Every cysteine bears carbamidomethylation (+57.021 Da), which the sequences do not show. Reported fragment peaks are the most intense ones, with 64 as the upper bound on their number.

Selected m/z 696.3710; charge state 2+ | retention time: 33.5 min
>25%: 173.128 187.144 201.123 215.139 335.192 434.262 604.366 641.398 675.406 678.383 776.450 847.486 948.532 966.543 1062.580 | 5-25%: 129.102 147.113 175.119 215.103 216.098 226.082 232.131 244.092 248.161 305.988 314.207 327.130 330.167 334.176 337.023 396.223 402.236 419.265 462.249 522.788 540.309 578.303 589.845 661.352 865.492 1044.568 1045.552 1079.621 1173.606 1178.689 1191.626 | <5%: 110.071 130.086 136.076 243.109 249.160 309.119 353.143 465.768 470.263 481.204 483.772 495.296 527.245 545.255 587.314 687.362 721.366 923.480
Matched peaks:
- 147.113: y1
- 248.161: y2
- 335.192: y3
- 434.262: y4
- 604.366: y6
- 675.406: y7
- 776.450: y8
- 847.486: y9
- 948.532: y10
- 1062.580: y11
- 1191.626: y12
- 201.123: b2
- 330.167: b3
- 545.255: b5
- 129.102: y1-H2O
- 130.086: y1-NH3
- 465.768: y10-H2O++
- 1044.568: y11-H2O
- 1045.552: y11-NH3
- 522.788: y11-H2O++
- 1173.606: y12-H2O
- 587.314: y12-H2O++
- 527.245: b5-H2O
- 173.128: a2
- 687.362: precursor-H2O++
- 216.098: internal NT
- 244.092: internal Q(deam)N
Peptide call: SLQ(deam)NTATAGIVSTK
Conf.: 99%
Mods: deamidation on Q3
Formula: C58H102N16O23
Calculated monoisotopic mass: 1390.7304 Da
Mass error: -2.1 ppm
Matched intensity: 62%
Bond coverage: 11 of 13
From protein: Serine protease HTRA4 (HTRA4, P83105)
Residues: 285-298
Organism: Homo sapiens
Observed mass: 1390.727 Da

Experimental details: Sample origin: Homo sapiens. Fragmented by HCD.